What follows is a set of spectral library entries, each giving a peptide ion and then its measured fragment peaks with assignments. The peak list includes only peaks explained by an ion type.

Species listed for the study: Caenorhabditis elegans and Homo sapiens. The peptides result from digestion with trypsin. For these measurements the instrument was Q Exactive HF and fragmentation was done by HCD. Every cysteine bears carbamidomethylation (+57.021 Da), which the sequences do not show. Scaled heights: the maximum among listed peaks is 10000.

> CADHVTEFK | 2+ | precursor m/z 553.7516
84.0451 : 1689 imm E-H2O
84.0815 : 6479 imm K-NH3
101.1079 : 1293 imm K
102.0555 : 4453 imm E
110.0718 : 3672 imm H
120.0812 : 5322 imm F
129.1025 : 10000 y1-H2O
130.0866 : 6030 y1-NH3
133.0431 : 2311 a1
147.1130 : 8926 y1
204.0803 : 3987 a2
225.0979 : 881 internal DH-CO
232.0752 : 1123 b2
237.1356 : 911 internal HV
253.0934 : 1730 internal DH
276.1705 : 941 y2-H2O
277.1182 : 1692 internal EF
294.1805 : 6284 y2
347.1005 : 1154 b3
380.7042 : 710 y6²⁺
456.1661 : 1682 a4
467.2241 : 701 internal HVTE
484.1609 : 2366 b4
524.2720 : 1797 y4
544.7437 : 780 p-H2O²⁺
583.2303 : 1857 b5
623.3433 : 1122 y5
666.2655 : 961 b6-H2O
684.2784 : 948 b6
760.4047 : 716 y6
795.3088 : 1037 b7-H2O
813.3217 : 1801 b7
875.4290 : 1023 y7
Match probability: 0.99

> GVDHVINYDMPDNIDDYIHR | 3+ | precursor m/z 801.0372
175.1190 : 5566 y1
185.0930 : 1565 internal PD-CO
213.0871 : 4519 internal PD
278.1132 : 1445 internal NY
279.0964 : 1898 internal YD
312.1791 : 3069 y2
327.1300 : 4316 internal PDN
381.1893 : 2175 a4
393.1383 : 1652 internal NYD
409.1826 : 4009 b4
425.2619 : 1910 y3
480.2581 : 3474 a5
508.2509 : 7974 b5
588.3271 : 7109 y4
621.3396 : 4607 b6
629.2966 : 3184 y10²⁺
703.3522 : 5386 y5
735.3787 : 3918 b7
818.3793 : 10000 y6
931.4653 : 1949 y7
1013.4680 : 9019 b9
1045.5076 : 3911 y8
1144.5118 : 3525 b10
1160.5311 : 3782 y9
1240.5533 : 2073 y10-NH3
1257.5869 : 8491 y10
Match probability: 0.99